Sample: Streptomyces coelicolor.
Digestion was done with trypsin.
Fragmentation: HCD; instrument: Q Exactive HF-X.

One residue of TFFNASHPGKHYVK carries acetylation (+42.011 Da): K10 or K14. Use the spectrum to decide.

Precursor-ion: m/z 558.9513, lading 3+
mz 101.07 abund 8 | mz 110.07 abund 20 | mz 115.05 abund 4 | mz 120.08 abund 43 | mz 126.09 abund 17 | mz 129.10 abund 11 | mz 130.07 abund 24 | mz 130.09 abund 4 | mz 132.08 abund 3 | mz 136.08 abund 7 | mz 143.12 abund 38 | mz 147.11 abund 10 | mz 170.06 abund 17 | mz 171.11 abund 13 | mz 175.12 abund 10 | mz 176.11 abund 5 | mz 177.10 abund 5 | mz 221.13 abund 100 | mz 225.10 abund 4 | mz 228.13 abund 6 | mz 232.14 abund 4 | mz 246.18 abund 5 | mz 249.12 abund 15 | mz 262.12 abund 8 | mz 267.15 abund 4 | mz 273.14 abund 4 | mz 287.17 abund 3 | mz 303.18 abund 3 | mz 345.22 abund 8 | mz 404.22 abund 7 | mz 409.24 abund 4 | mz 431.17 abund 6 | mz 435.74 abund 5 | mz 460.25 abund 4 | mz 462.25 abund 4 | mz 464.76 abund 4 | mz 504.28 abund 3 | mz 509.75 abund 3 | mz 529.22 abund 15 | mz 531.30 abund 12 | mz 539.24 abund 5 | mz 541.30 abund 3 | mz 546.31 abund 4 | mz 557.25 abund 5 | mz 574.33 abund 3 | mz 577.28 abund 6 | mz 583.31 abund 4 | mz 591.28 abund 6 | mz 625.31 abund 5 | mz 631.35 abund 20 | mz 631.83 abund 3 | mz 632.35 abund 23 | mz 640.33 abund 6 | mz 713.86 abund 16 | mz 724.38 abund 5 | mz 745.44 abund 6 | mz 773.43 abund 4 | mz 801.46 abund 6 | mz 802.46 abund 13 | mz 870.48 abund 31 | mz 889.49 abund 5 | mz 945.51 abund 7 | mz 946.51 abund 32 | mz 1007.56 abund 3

TFFNASHPGK[Acetyl]HYVK, with K10 as the site. The site that agrees with y1 at 147.11, y2 at 246.18 and y3 at 409.24 is K10 and not K14.

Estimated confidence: 0.99
Explained peaks: 147.11 (y1) | 246.18 (y2) | 409.24 (y3) | 546.31 (y4) | 773.43 (y6) | 870.48 (y7) | 435.74 (y7 2+) | 1007.56 (y8) | 504.28 (y8 2+) | 583.31 (y10 2+) | 640.33 (y11 2+) | 713.86 (y12 2+) | 249.12 (b2) | 129.10 (y1-H2O) | 130.09 (y1-NH3) | 631.83 (y11-NH3 2+) | 221.13 (a2) | 225.10 (internal SH) | 228.13 (internal GK[Acetyl]) | 262.12 (internal FN) | 625.31 (internal PGK[Acetyl]HY) | 724.38 (internal PGK[Acetyl]HYV) | 110.07 (imm. H) | 120.08 (imm. F) | 126.09 (imm. K(ac)-NH3) | 136.08 (imm. Y) | 143.12 (imm. K(ac))